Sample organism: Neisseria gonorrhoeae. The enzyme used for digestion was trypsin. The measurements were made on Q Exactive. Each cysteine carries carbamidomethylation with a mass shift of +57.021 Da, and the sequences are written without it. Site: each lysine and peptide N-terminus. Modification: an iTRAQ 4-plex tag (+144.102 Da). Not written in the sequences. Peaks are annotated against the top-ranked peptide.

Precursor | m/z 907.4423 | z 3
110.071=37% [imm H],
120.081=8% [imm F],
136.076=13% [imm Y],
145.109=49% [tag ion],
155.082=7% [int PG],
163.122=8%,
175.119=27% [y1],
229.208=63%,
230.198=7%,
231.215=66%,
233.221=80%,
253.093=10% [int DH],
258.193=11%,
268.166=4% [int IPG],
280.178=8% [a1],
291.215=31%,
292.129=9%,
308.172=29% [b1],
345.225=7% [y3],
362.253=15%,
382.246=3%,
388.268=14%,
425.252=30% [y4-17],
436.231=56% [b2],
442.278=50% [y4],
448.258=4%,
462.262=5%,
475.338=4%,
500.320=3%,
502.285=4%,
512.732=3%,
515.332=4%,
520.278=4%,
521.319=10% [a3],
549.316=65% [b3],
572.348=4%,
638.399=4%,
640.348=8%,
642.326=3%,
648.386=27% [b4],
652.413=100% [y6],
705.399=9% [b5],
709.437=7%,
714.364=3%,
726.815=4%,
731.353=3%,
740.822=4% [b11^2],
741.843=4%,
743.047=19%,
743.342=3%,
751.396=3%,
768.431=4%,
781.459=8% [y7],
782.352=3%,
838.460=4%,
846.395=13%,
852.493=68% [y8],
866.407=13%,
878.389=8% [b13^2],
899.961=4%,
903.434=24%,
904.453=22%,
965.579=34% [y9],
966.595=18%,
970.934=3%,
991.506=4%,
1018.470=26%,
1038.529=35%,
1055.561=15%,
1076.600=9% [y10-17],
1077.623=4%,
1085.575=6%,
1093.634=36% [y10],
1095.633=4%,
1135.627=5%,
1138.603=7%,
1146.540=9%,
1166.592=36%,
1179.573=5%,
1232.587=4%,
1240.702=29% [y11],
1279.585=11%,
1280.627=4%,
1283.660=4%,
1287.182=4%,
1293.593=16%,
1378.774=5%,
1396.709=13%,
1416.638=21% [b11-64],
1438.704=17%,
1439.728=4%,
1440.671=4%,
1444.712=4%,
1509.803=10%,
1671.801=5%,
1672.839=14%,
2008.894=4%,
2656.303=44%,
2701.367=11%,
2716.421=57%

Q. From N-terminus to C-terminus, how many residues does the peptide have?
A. Residues: 22.

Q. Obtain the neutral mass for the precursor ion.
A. Subtract 1.00728 from the m/z and multiply the result by 3: 2719.305 Da.

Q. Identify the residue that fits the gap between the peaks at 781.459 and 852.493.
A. Spacing 71.034 -> alanine (A), residue mass 71.037.

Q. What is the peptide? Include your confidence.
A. YQIVGCTM(+15.99)DDHFQIAEPIPGIR - 90%

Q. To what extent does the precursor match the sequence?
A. The m/z should be 907.4479 in theory, so the error is -6.2 ppm.

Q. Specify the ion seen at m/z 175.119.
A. The signal at m/z 175.119 is annotated y1: the last residue (R), charge 1+.

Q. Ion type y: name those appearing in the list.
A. y1, y3, y4, y6, y7, y8, y9, y10 and y11.